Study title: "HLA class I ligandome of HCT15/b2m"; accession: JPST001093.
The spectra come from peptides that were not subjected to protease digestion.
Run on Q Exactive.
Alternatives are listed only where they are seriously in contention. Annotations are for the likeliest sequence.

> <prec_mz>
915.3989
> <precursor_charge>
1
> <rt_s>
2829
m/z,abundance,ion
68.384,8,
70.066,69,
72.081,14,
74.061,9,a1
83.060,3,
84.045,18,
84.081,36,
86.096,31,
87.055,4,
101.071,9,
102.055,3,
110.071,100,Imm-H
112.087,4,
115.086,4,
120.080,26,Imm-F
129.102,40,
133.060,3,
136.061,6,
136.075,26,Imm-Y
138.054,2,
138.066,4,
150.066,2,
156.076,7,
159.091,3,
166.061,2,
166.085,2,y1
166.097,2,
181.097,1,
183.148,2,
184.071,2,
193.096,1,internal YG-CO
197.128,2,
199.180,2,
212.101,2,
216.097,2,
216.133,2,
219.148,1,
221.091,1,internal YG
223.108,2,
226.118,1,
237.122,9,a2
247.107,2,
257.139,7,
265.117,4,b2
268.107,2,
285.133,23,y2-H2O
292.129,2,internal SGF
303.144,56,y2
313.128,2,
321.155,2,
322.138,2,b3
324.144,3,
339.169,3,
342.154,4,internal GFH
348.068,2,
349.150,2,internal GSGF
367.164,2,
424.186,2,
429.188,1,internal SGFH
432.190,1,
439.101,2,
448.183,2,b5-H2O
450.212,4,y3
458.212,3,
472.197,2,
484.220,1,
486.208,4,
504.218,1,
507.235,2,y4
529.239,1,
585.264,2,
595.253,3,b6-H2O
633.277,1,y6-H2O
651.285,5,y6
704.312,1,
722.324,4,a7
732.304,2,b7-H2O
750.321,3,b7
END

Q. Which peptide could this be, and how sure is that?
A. TYGSGFHF
Probability correct: 0.99

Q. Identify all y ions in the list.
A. y1, y2, y3, y4 and y6.

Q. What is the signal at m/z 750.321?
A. The ion b7 accounts for m/z 750.321: the first 7 residues (TYGSGFH), charge 1+.